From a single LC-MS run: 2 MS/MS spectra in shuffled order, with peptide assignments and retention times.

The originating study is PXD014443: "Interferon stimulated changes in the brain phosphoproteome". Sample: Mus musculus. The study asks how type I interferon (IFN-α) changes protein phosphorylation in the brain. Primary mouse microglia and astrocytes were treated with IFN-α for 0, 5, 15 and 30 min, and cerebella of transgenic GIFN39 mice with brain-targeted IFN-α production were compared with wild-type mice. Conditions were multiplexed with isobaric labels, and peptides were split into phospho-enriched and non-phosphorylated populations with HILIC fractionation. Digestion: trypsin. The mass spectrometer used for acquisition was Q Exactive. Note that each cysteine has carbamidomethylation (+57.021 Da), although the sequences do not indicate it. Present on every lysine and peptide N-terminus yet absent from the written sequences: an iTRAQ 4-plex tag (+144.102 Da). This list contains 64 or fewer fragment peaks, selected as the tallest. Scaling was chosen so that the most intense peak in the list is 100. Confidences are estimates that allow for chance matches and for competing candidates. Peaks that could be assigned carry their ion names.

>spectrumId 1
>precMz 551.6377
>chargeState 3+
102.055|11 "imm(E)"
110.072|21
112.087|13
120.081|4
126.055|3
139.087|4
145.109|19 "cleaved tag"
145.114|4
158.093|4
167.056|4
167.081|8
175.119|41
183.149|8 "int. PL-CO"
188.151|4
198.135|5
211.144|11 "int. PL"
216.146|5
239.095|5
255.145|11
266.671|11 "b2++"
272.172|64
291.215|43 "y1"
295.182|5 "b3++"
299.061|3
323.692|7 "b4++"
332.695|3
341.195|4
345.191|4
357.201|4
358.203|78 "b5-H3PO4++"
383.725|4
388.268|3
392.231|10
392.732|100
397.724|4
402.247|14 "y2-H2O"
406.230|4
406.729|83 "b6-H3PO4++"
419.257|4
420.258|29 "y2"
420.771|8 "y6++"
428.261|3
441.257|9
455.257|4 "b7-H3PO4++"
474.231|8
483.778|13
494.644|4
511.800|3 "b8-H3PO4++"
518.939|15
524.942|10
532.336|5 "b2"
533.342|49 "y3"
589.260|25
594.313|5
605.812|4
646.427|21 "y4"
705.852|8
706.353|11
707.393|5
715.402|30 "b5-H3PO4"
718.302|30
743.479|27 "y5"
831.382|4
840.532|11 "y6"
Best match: KDGGS(ph)PPLLEK
Conf.: 0.99
Next best: none
Elution time: 74.0 minutes

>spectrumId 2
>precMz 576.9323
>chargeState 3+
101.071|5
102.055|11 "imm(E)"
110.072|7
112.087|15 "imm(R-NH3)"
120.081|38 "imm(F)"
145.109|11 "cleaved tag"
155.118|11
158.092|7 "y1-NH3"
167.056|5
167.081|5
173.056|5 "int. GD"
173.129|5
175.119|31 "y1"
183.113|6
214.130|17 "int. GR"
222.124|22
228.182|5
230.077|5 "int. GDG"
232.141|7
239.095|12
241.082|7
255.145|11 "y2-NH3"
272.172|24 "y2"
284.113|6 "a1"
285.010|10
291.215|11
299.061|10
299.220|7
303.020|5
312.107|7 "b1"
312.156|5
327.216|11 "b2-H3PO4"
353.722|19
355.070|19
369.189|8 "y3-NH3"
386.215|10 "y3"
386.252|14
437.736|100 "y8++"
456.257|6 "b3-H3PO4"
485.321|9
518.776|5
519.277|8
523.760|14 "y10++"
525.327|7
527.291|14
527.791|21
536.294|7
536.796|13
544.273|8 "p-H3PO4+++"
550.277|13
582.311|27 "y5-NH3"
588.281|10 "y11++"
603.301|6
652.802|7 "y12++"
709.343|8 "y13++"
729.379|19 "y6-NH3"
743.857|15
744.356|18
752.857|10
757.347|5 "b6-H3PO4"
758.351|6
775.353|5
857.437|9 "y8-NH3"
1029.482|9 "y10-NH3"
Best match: S(ph)IEEGDGAFGRNPR
Conf.: 0.99
Next best: none
Elution time: 71.0 minutes